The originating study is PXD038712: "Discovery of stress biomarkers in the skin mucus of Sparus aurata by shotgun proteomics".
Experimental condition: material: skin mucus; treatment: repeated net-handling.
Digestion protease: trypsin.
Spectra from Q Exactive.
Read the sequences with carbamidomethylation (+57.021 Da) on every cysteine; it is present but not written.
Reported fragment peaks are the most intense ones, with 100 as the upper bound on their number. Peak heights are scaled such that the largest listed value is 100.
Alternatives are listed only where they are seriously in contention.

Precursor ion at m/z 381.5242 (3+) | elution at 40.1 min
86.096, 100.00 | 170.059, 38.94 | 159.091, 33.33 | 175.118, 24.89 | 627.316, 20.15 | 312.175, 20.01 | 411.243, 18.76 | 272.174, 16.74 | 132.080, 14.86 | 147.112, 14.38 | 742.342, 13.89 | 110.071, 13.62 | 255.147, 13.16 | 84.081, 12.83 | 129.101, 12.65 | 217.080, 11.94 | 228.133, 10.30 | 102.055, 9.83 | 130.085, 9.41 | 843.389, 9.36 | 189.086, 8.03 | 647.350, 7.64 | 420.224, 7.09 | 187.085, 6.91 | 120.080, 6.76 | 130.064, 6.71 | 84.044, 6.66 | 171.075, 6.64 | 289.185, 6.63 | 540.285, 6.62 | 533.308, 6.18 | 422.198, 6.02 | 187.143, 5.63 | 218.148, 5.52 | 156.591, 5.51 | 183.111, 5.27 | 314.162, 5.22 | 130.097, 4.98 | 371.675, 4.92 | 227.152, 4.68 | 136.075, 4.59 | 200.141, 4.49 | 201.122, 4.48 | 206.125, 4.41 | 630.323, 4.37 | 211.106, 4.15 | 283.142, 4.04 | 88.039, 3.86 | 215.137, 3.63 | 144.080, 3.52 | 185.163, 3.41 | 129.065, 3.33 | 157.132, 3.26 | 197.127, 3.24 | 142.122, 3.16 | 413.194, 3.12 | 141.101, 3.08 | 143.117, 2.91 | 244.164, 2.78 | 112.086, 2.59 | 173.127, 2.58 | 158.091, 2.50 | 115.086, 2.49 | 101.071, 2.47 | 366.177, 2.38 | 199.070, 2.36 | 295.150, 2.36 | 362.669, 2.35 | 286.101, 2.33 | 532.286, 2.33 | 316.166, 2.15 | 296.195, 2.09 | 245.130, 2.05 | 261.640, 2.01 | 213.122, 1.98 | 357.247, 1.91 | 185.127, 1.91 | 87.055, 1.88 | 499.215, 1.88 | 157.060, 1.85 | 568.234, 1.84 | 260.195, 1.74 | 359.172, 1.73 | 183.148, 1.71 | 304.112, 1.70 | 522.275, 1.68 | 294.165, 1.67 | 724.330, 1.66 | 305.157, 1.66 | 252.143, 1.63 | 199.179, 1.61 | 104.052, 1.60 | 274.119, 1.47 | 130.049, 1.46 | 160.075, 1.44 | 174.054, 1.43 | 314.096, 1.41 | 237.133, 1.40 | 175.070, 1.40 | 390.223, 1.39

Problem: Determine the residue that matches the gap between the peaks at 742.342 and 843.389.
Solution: Difference 101.047, in line with threonine (T) (residue mass 101.048).

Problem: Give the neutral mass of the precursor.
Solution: Applying (m/z − 1.00728) × 3 yields 1141.551 Da.

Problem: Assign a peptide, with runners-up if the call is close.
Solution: WITDSEVHR
ID confidence: confident

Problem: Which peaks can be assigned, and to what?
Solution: 84.044 (Imm-E-H2O); 86.096 (Imm-L/I); 88.039 (Imm-D); 102.055 (Imm-E); 110.071 (Imm-H); 112.086 (Imm-R-NH3); 156.591 (y2++); 158.091 (y1-NH3); 159.091 (Imm-W); 175.118 (y1); 187.143 (internal IT-CO); 189.086 (internal TD-CO); 197.127 (internal IT-H2O); 199.070 (internal TD-H2O); 206.125 (y3++); 215.137 (internal IT); 217.080 (internal TD); 237.133 (internal VH); 261.640 (y4-H2O++); 272.174 (a2); 286.101 (internal TDS-H2O); 294.165 (y2-H2O); 295.150 (y2-NH3); 304.112 (internal TDS); 305.157 (y5-H2O++); 312.175 (y2); 314.162 (y5++); 362.669 (y6-H2O++); 366.177 (internal EVH); 371.675 (y6++); 411.243 (y3); 413.194 (y7-H2O++); 422.198 (y7++); 522.275 (y4-H2O); 540.285 (y4); 627.316 (y5); 724.330 (y6-H2O); 742.342 (y6); 843.389 (y7)